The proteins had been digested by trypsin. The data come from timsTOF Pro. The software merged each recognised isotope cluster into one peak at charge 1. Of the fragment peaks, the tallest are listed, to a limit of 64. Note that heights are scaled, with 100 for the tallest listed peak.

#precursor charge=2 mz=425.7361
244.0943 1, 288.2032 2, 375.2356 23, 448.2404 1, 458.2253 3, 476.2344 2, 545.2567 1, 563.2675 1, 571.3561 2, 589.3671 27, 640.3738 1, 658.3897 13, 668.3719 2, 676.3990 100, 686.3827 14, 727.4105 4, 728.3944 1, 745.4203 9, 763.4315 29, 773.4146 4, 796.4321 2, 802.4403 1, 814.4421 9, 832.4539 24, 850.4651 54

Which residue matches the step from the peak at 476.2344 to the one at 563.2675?
That is a gap of 87.0331, so it matches serine (S) (residue mass 87.0320).

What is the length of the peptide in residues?
7 residues in total.

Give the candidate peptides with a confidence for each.
SSSK[hydroxyisobutyryl]SLR
Match probability: 90%

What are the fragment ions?
y5 at 676.3990, parent at 850.4651, y6 at 763.4315, y4 at 589.3671, y3 at 375.2356, y5-18 at 658.3897, y6-18 at 745.4203, b4-18 at 458.2253, y4-18 at 571.3561, b4 at 476.2344, y2 at 288.2032, b5-18 at 545.2567, b5 at 563.2675, a4 at 448.2404, b3-18 at 244.0943

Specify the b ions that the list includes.
b4 and b5.

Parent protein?
NADH dehydrogenase [ubiquinone] 1 alpha subcomplex subunit 9, mitochondrial (Ndufa9, Q9DC69), residues 176 to 182.

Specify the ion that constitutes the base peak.
Peak at m/z 676.3990, assigned y5: the last 5 residues (SKSLR), charge 1+.

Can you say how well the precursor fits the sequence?
The theoretical value, m/z 425.7351, yields a relative error of +2.4 ppm.